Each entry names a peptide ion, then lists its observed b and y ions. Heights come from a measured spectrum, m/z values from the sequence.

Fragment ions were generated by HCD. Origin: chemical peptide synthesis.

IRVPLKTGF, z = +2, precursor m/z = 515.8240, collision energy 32
mz = 166.086; h = 32; annotation = y1
mz = 223.108; h = 29; annotation = y2
mz = 270.192; h = 12; annotation = b2
mz = 324.155; h = 22; annotation = y3
mz = 354.250; h = 3; annotation = b6++
mz = 369.261; h = 15; annotation = b3
mz = 404.774; h = 48; annotation = b7++
mz = 433.285; h = 31; annotation = b8++
mz = 452.250; h = 12; annotation = y4
mz = 459.282; h = 2; annotation = y8++
mz = 466.314; h = 2; annotation = b4
mz = 565.334; h = 1; annotation = y5
mz = 579.398; h = 59; annotation = b5
mz = 662.387; h = 9; annotation = y6
mz = 707.493; h = 100; annotation = b6
mz = 761.456; h = 8; annotation = y7
mz = 808.540; h = 6; annotation = b7
mz = 865.562; h = 3; annotation = b8
mz = 917.557; h = 1; annotation = y8

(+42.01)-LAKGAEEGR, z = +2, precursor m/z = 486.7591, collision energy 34
mz = 175.119; h = 7; annotation = y1
mz = 227.139; h = 3; annotation = b2
mz = 232.140; h = 14; annotation = y2
mz = 361.183; h = 8; annotation = y3
mz = 373.693; h = 24; annotation = y7++
mz = 409.212; h = 17; annotation = y8++
mz = 412.255; h = 3; annotation = b4
mz = 490.226; h = 6; annotation = y4
mz = 561.263; h = 10; annotation = y5
mz = 618.284; h = 100; annotation = y6
mz = 746.379; h = 19; annotation = y7
mz = 817.416; h = 13; annotation = y8

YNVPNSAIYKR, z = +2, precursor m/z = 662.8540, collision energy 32
mz = 175.119; h = 6; annotation = y1
mz = 278.114; h = 68; annotation = b2
mz = 303.214; h = 1; annotation = y2
mz = 377.182; h = 4; annotation = b3
mz = 466.277; h = 5; annotation = y3
mz = 474.767; h = 24; annotation = y8++
mz = 524.301; h = 6; annotation = y9++
mz = 579.361; h = 3; annotation = y4
mz = 650.398; h = 3; annotation = y5
mz = 737.430; h = 7; annotation = y6
mz = 851.473; h = 9; annotation = y7
mz = 948.526; h = 100; annotation = y8
mz = 1047.595; h = 8; annotation = y9
mz = 1161.637; h = 2; annotation = y10

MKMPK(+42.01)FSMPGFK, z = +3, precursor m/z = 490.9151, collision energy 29
mz = 147.113; h = 11; annotation = y1
mz = 260.143; h = 7; annotation = b2
mz = 294.181; h = 7; annotation = y2
mz = 351.203; h = 9; annotation = y3
mz = 391.183; h = 23; annotation = b3
mz = 448.255; h = 100; annotation = y4
mz = 540.781; h = 60; annotation = y9++
mz = 579.296; h = 12; annotation = y5
mz = 606.301; h = 20; annotation = y10++
mz = 658.341; h = 10; annotation = b5
mz = 666.328; h = 49; annotation = y6
mz = 670.349; h = 24; annotation = y11++
mz = 813.396; h = 42; annotation = y7
mz = 892.442; h = 7; annotation = b7
mz = 1080.555; h = 17; annotation = y9

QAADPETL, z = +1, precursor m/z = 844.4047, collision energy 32
mz = 132.102; h = 4; annotation = y1
mz = 200.103; h = 21; annotation = b2
mz = 233.150; h = 27; annotation = y2
mz = 271.140; h = 12; annotation = b3
mz = 362.192; h = 6; annotation = y3
mz = 386.167; h = 27; annotation = b4
mz = 459.245; h = 100; annotation = y4
mz = 574.272; h = 10; annotation = y5
mz = 612.262; h = 11; annotation = b6
mz = 713.310; h = 10; annotation = b7

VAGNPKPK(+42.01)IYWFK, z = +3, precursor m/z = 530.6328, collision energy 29
mz = 147.113; h = 6; annotation = y1
mz = 171.113; h = 20; annotation = b2
mz = 228.134; h = 3; annotation = b3
mz = 294.181; h = 9; annotation = y2
mz = 342.177; h = 2; annotation = b4
mz = 480.261; h = 4; annotation = y3
mz = 512.287; h = 10; annotation = y7++
mz = 576.334; h = 4; annotation = y8++
mz = 624.861; h = 45; annotation = y9++
mz = 643.324; h = 6; annotation = y4
mz = 664.378; h = 1; annotation = b7
mz = 681.882; h = 7; annotation = y10++
mz = 710.393; h = 87; annotation = y11++
mz = 745.911; h = 100; annotation = y12++
mz = 756.408; h = 2; annotation = y5
mz = 926.513; h = 1; annotation = y6
mz = 1023.566; h = 38; annotation = y7
mz = 1151.661; h = 2; annotation = y8
mz = 1248.714; h = 2; annotation = y9

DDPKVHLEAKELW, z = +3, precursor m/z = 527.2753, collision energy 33
mz = 205.097; h = 100; annotation = y1
mz = 231.061; h = 56; annotation = b2
mz = 318.181; h = 26; annotation = y2
mz = 346.672; h = 21; annotation = b6++
mz = 403.214; h = 3; annotation = b7++
mz = 444.745; h = 9; annotation = y7++
mz = 467.735; h = 6; annotation = b8++
mz = 513.274; h = 15; annotation = y8++
mz = 555.277; h = 6; annotation = b5
mz = 562.809; h = 15; annotation = y9++
mz = 567.301; h = 6; annotation = b10++
mz = 626.856; h = 18; annotation = y10++
mz = 631.822; h = 15; annotation = b11++
mz = 646.356; h = 18; annotation = y5
mz = 675.382; h = 65; annotation = y11++
mz = 688.364; h = 9; annotation = b12++
mz = 692.336; h = 15; annotation = b6
mz = 775.398; h = 18; annotation = y6
mz = 888.483; h = 6; annotation = y7
mz = 1025.542; h = 3; annotation = y8

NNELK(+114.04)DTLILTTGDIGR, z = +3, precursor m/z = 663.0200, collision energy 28
mz = 175.119; h = 2; annotation = y1
mz = 229.093; h = 13; annotation = b2
mz = 232.140; h = 2; annotation = y2
mz = 309.664; h = 3; annotation = y6++
mz = 345.224; h = 16; annotation = y3
mz = 357.182; h = 1; annotation = b5++
mz = 358.136; h = 15; annotation = b3
mz = 360.188; h = 3; annotation = y7++
mz = 416.730; h = 3; annotation = y8++
mz = 460.251; h = 7; annotation = y4
mz = 465.220; h = 3; annotation = b7++
mz = 471.220; h = 7; annotation = b4
mz = 517.273; h = 45; annotation = y5
mz = 521.762; h = 11; annotation = b8++
mz = 578.304; h = 11; annotation = b9++
mz = 618.321; h = 55; annotation = y6
mz = 634.846; h = 4; annotation = b10++
mz = 713.358; h = 5; annotation = b5
mz = 719.368; h = 100; annotation = y7
mz = 758.920; h = 4; annotation = y13++
mz = 815.462; h = 6; annotation = y14++
mz = 828.385; h = 5; annotation = b6
mz = 832.452; h = 62; annotation = y8
mz = 879.983; h = 3; annotation = y15++
mz = 929.432; h = 6; annotation = b7
mz = 945.536; h = 16; annotation = y9
mz = 1042.516; h = 30; annotation = b8
mz = 1155.600; h = 19; annotation = b9
mz = 1268.684; h = 2; annotation = b10

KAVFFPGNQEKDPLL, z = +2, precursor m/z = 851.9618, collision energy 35
mz = 132.102; h = 3; annotation = y1
mz = 200.139; h = 30; annotation = b2
mz = 245.186; h = 36; annotation = y2
mz = 299.208; h = 67; annotation = b3
mz = 342.239; h = 90; annotation = y3
mz = 446.276; h = 87; annotation = b4
mz = 457.266; h = 14; annotation = y4
mz = 555.793; h = 4; annotation = y10++
mz = 585.361; h = 24; annotation = y5
mz = 593.345; h = 100; annotation = b5
mz = 629.327; h = 3; annotation = y11++
mz = 681.346; h = 21; annotation = b12++
mz = 690.397; h = 6; annotation = b6
mz = 714.403; h = 9; annotation = y6
mz = 729.872; h = 4; annotation = b13++
mz = 747.419; h = 4; annotation = b7
mz = 786.414; h = 7; annotation = b14++
mz = 842.462; h = 4; annotation = y7
mz = 861.462; h = 7; annotation = b8
mz = 956.505; h = 4; annotation = y8
mz = 989.520; h = 7; annotation = b9
mz = 1013.526; h = 7; annotation = y9
mz = 1110.579; h = 47; annotation = y10
mz = 1118.563; h = 10; annotation = b10
mz = 1257.647; h = 9; annotation = y11
mz = 1361.685; h = 16; annotation = b12
mz = 1404.716; h = 3; annotation = y12

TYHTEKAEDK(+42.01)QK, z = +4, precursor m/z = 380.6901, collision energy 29
mz = 147.113; h = 33; annotation = y1
mz = 223.142; h = 2; annotation = y3++
mz = 265.118; h = 3; annotation = b2
mz = 275.171; h = 19; annotation = y2
mz = 380.685; h = 4; annotation = b6++
mz = 402.177; h = 30; annotation = b3
mz = 416.203; h = 3; annotation = b7++
mz = 419.214; h = 100; annotation = y10+++
mz = 444.743; h = 32; annotation = y7++
mz = 445.277; h = 40; annotation = y3
mz = 473.569; h = 73; annotation = y11+++
mz = 503.225; h = 8; annotation = b4
mz = 509.264; h = 9; annotation = y8++
mz = 538.238; h = 17; annotation = b9++
mz = 559.788; h = 74; annotation = y9++
mz = 560.304; h = 92; annotation = y4
mz = 628.318; h = 24; annotation = y10++
mz = 632.267; h = 7; annotation = b5
mz = 689.346; h = 43; annotation = y5
mz = 760.384; h = 52; annotation = y6
mz = 888.479; h = 15; annotation = y7
mz = 1017.521; h = 2; annotation = y8

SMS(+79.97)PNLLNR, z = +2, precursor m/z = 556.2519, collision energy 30
mz = 175.119; h = 15; annotation = y1
mz = 219.080; h = 22; annotation = b2
mz = 289.162; h = 21; annotation = y2
mz = 363.716; h = 28; annotation = y6++
mz = 386.078; h = 20; annotation = b3
mz = 402.246; h = 33; annotation = y3
mz = 515.330; h = 63; annotation = y4
mz = 629.373; h = 20; annotation = y5
mz = 726.426; h = 100; annotation = y6
mz = 893.424; h = 21; annotation = y7